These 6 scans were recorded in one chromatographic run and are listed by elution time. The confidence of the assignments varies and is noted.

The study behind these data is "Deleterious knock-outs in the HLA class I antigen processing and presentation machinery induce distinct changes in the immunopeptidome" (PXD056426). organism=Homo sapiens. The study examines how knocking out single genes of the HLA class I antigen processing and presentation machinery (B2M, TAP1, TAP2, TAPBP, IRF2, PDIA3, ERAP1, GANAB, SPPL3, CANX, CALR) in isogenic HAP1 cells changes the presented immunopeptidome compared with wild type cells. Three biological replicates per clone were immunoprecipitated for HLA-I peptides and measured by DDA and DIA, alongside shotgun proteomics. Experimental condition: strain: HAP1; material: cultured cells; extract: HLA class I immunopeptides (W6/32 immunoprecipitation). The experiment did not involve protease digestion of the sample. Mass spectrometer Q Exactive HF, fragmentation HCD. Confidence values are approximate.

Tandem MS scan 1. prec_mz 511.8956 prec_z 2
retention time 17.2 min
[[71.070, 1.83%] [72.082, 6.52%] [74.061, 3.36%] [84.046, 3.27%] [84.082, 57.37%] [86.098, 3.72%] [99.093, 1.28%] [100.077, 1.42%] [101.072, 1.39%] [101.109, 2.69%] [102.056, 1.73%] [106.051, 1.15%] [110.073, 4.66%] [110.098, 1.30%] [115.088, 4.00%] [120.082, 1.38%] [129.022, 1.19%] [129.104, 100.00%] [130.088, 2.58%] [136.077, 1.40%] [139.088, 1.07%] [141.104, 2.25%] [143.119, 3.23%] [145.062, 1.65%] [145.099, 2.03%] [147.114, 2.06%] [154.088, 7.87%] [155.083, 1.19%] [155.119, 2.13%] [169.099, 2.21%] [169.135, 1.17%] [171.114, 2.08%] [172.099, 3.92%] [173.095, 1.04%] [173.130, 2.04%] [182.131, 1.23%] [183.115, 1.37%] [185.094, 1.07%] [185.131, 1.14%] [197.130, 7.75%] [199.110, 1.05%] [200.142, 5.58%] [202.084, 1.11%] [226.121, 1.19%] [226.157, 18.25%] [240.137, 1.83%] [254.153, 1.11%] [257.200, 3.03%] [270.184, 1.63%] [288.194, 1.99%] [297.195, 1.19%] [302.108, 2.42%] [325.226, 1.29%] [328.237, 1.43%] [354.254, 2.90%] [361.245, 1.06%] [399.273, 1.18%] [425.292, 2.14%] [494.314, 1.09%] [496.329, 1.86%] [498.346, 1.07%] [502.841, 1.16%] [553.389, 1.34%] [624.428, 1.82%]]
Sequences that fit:
1. KILVIILVL-(amid)	60%
2. something unlisted	40%
Observed mass: 1021.777 Da
Assigned peaks:
| m/z | ion |
|---|---|
| 84.082 | imm(K-NH3) |
| 72.082 | imm(V) |
| 86.098 | imm(L/I) |
| 101.109 | a1 |

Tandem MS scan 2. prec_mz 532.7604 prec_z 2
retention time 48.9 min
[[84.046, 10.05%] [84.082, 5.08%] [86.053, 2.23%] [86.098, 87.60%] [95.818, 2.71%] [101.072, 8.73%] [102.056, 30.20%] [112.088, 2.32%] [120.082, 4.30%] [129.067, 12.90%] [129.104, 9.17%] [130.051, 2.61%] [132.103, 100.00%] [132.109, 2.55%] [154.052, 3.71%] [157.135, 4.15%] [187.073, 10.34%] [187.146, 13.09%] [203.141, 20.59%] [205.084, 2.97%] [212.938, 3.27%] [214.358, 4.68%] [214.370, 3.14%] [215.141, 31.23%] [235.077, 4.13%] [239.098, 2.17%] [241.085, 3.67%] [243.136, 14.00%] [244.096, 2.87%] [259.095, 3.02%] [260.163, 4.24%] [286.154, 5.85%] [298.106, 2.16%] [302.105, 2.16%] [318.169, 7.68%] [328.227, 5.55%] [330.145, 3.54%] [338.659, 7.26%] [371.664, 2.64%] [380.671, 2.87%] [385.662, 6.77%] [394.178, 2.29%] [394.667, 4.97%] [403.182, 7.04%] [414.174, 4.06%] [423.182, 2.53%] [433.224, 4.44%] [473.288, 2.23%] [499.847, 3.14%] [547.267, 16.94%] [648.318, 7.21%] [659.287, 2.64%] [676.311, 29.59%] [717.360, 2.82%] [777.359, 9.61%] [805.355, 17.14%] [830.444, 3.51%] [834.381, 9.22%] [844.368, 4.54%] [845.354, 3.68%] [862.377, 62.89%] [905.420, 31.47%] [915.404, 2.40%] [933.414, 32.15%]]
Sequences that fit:
1. REFNEEGAL	99%
Bonds covered: 7 of 8
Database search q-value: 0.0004
Protein match: Heterogeneous nuclear ribonucleoprotein R (HNRNPR, O43390)
Position in protein: 69-77
Observed mass: 1063.506 Da
Order not fixed by the main ion series: R1-E2
Assigned peaks:
| m/z | ion |
|---|---|
| 132.103 | y1 |
| 86.098 | imm(L/I) |
| 862.377 | b7 |
| 933.414 | b8 |
| 905.420 | a8 |
| 102.056 | imm(E) |
| 676.311 | b5 |
| 203.141 | y2 |
| 805.355 | b6 |
| 547.267 | b4 |
| 129.067 | int GA |
| 187.073 | int EG |
| 84.046 | imm(E-H2O) |
| 777.359 | a6 |
| 834.381 | a7 |
| 101.072 | int GA-CO |
| 338.659 | b5²⁺ |
| 648.318 | a5 |
| 403.182 | b6²⁺ |
| 286.154 | b2 |
| 394.667 | b6-NH3²⁺ |
| 844.368 | b7-H2O |
| 433.224 | b3 |
| 120.082 | imm(F) |
| 260.163 | y3 |
| 845.354 | b7-NH3 |
| 241.085 | int EE-H2O |
| 330.145 | b5-NH3²⁺ |
| 259.095 | int EE |
| 244.096 | int NE |
| 659.287 | b5-NH3 |
| 423.182 | b7-NH3²⁺ |
| 915.404 | b8-H2O |
| 112.088 | imm(R-NH3) |
| 394.178 | b6-H2O²⁺ |

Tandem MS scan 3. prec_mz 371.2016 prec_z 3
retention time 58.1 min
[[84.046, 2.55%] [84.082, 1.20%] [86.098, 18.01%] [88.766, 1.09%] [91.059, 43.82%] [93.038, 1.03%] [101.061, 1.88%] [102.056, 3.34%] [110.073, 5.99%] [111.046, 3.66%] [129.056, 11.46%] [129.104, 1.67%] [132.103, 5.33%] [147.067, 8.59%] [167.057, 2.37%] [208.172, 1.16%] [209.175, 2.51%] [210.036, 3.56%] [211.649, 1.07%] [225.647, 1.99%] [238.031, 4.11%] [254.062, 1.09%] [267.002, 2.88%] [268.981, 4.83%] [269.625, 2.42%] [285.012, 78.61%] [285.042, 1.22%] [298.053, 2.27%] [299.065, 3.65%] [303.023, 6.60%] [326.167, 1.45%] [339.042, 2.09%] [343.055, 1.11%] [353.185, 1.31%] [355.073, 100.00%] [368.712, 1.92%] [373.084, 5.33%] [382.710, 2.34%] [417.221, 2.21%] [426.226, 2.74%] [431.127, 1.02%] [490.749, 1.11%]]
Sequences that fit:
1. HEDRIISEL	90%
Bonds covered: 5 of 8
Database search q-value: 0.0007
Protein match: Centrosomal protein of 120 kDa (CEP120, Q8N960)
Position in protein: 963-971
Observed mass: 1110.583 Da
Order not fixed by the main ion series: H1-R4
Assigned peaks:
| m/z | ion |
|---|---|
| 86.098 | imm(L/I) |
| 110.073 | imm(H) |
| 132.103 | y1 |
| 102.056 | imm(E) |
| 426.226 | b7²⁺ |
| 84.046 | imm(E-H2O) |
| 269.625 | b4²⁺ |
| 382.710 | b6²⁺ |
| 417.221 | b7-H2O²⁺ |
| 326.167 | b5²⁺ |
| 490.749 | b8²⁺ |

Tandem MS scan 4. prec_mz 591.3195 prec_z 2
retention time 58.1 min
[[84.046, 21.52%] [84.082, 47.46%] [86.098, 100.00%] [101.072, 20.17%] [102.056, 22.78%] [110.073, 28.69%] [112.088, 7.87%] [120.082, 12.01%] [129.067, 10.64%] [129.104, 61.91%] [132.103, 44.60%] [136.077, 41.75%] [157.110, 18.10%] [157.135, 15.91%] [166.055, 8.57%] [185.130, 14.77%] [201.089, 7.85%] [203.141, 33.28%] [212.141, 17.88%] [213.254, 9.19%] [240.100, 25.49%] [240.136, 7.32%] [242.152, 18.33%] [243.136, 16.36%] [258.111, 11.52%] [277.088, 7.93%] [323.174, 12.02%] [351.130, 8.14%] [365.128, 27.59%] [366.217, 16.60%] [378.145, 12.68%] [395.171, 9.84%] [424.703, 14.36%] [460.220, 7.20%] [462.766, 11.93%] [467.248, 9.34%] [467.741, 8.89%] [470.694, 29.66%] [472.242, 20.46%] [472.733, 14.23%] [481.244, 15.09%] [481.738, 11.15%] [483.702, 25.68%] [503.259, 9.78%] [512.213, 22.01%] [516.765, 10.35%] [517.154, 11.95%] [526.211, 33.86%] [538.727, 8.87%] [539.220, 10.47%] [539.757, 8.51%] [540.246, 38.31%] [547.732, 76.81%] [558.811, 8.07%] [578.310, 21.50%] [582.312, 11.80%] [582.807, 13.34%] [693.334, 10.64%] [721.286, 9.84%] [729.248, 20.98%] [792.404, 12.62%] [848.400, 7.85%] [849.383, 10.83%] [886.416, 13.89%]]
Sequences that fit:
1. QEHIDDKIAL	90%
Bonds covered: 4 of 9
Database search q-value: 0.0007
Protein match: ATPase PAAT (PAAT, Q9H8K7)
Position in protein: 405-414
Observed mass: 1180.624 Da
Order not fixed by the main ion series: Q1-E2, I4-I8
Assigned peaks:
| m/z | ion |
|---|---|
| 86.098 | imm(L/I) |
| 84.082 | imm(K-NH3) |
| 132.103 | y1 |
| 203.141 | y2 |
| 110.073 | imm(H) |
| 240.100 | b2-H2O |
| 102.056 | imm(E) |
| 84.046 | imm(E-H2O) |
| 472.242 | int IDDK |
| 101.072 | a1 |
| 481.244 | b8-H2O²⁺ |
| 185.130 | y2-H2O |
| 424.703 | b7-H2O²⁺ |
| 582.807 | prec-NH3²⁺ |
| 378.145 | b3-NH3 |
| 462.766 | y8²⁺ |
| 582.312 | prec-H2O²⁺ |
| 258.111 | b2 |
| 481.738 | b8-NH3²⁺ |
| 849.383 | b7-NH3 |
| 516.765 | b9-H2O²⁺ |
| 395.171 | b3 |
| 721.286 | b6-NH3 |
| 848.400 | b7-H2O |

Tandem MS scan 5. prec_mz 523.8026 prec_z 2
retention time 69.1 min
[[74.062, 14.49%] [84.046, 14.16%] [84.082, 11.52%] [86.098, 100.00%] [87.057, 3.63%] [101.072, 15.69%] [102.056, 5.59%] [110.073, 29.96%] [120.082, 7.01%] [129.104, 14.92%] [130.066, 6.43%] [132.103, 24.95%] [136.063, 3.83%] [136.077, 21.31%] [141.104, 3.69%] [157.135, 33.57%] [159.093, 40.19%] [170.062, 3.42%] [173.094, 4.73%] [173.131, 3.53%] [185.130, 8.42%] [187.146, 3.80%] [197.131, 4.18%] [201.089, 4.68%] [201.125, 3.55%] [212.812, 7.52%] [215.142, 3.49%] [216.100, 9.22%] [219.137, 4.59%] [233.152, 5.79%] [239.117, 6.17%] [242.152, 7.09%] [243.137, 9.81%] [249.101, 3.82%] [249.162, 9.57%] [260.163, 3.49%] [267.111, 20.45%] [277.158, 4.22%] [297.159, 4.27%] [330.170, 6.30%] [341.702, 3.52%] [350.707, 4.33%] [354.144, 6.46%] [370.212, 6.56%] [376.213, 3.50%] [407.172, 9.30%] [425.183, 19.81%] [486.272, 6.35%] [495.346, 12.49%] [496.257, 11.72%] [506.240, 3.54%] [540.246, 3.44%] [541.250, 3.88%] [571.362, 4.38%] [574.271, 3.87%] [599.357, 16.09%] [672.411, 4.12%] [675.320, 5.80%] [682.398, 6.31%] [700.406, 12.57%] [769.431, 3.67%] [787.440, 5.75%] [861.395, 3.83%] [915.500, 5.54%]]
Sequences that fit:
1. TIDRLTSQL	99%
Bonds covered: 7 of 8
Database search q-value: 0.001
Protein match: Coiled-coil domain-containing protein 69 (CCDC69, A6NI79)
Position in protein: 133-141
Observed mass: 1045.591 Da
Order not fixed by the main ion series: T1-I2
Assigned peaks:
| m/z | ion |
|---|---|
| 86.098 | imm(L/I) |
| 132.103 | y1 |
| 599.357 | b5 |
| 101.072 | imm(Q) |
| 74.062 | a1 |
| 84.046 | imm(Q-NH3) |
| 700.406 | b6 |
| 243.137 | y2-NH3 |
| 242.152 | y2-H2O |
| 486.272 | b4 |
| 682.398 | b6-H2O |
| 330.170 | b3 |
| 787.440 | b7 |
| 915.500 | b8 |
| 571.362 | a5 |
| 350.707 | b6²⁺ |
| 197.131 | b2-H2O |
| 672.411 | a6 |
| 187.146 | a2 |
| 769.431 | b7-H2O |
| 341.702 | b6-H2O²⁺ |
| 215.142 | b2 |
| 260.163 | y2 |

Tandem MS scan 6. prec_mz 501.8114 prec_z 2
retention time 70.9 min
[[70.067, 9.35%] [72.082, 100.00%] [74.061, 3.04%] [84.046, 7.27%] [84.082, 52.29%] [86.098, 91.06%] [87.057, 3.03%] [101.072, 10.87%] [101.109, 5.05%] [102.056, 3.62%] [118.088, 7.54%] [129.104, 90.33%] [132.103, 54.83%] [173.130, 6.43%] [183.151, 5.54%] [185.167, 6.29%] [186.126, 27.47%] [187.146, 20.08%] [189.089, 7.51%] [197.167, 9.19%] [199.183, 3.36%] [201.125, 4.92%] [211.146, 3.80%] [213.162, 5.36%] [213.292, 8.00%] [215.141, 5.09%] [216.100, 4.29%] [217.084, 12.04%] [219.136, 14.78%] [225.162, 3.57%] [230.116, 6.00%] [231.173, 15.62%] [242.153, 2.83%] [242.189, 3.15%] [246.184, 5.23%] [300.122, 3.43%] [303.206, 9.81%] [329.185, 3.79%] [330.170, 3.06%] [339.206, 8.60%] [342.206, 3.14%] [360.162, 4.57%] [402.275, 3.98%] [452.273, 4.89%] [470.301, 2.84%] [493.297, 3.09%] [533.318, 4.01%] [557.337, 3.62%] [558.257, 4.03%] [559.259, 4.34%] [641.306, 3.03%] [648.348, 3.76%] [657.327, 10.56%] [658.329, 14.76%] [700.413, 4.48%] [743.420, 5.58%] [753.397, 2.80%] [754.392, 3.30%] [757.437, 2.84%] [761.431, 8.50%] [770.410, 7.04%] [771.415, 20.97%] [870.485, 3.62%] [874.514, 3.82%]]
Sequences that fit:
1. KLLDMVGKV	99%
Bonds covered: 8 of 8
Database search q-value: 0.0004
Protein match: GTP-binding protein Rheb (RHEB, Q15382)
Position in protein: 102-110
Observed mass: 1001.608 Da
Order not fixed by the main ion series: none
Assigned peaks:
| m/z | ion |
|---|---|
| 72.082 | imm(V) |
| 86.098 | imm(L/I) |
| 84.082 | imm(K-NH3) |
| 303.206 | y3 |
| 761.431 | y7 |
| 118.088 | y1 |
| 743.420 | y7-H2O |
| 246.184 | y2 |
| 101.109 | a1 |
| 360.162 | int LDM |
| 700.413 | b6 |
| 533.318 | y5 |
| 402.275 | y4 |
| 874.514 | y8 |
| 648.348 | y6 |
| 225.162 | b2-NH3 |
| 242.189 | b2 |
| 342.206 | int LLD |
| 493.297 | prec-NH3²⁺ |
| 757.437 | b7 |
| 470.301 | b4 |